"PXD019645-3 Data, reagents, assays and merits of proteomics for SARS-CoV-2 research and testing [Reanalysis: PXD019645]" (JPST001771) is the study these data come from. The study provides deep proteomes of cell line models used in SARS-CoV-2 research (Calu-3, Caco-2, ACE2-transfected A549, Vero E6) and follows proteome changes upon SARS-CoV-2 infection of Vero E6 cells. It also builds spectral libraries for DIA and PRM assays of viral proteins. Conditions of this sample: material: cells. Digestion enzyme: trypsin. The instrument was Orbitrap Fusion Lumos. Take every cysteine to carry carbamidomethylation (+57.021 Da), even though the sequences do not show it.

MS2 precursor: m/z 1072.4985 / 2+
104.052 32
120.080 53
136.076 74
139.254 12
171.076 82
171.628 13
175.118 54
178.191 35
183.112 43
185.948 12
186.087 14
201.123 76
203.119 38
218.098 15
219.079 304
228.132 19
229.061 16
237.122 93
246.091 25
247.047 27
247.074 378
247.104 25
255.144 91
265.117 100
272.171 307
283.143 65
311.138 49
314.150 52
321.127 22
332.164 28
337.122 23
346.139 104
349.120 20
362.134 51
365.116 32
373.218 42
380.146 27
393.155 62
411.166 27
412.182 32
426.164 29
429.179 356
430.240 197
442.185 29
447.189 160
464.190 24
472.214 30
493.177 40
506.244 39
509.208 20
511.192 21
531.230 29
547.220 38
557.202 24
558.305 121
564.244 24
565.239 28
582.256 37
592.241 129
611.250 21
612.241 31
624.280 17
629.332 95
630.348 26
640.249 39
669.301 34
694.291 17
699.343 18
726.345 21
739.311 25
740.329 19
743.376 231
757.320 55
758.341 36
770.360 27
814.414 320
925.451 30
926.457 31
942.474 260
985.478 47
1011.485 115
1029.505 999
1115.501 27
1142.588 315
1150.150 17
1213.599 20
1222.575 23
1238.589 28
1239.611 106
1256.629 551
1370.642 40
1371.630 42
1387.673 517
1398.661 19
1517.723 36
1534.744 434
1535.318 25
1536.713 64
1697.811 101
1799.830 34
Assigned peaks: 175.118 = y1; 272.171 = y2; 373.218 = y3; 430.240 = y4; 558.305 = y5; 629.332 = y6; 743.376 = y7; 814.414 = y8; 942.474 = y9; 1029.505 = y10; 1142.588 = y11; 1256.629 = y12; 1387.673 = y13; 1534.744 = y14; 1697.811 = y15; 247.074 = b2; 346.139 = b3; 447.189 = b4; 757.320 = b6; 255.144 = y2-17; 726.345 = y7-17; 925.451 = y9-17; 1011.485 = y10-18; 506.244 = y10-18^2+; 1239.611 = y12-17; 1370.642 = y13-17; 1517.723 = y14-17; 229.061 = b2-18; 429.179 = b4-18; 592.241 = b5-18; 739.311 = b6-18; 219.079 = a2; 183.112 = int VT-18; 186.087 = int AN; 201.123 = int VT; 228.132 = int NL; 237.122 = int TY-28; 246.091 = int MN; 265.117 = int TY; 283.143 = int YF-28; 311.138 = int YF; 314.150 = int MVT-18; 332.164 = int MVT; 393.155 = int FMN; 412.182 = int TYF; 104.052 = immonium M; 120.080 = immonium F; 136.076 = immonium Y; 926.457 = y9-17 M+1
What it could be: {"DMVTYFMNLSQANAQGTPR": "99%"}
Modifications: none
Intensity explained: 83%
Bond coverage: 17 of 18
Precursor neutral mass: 2142.982 Da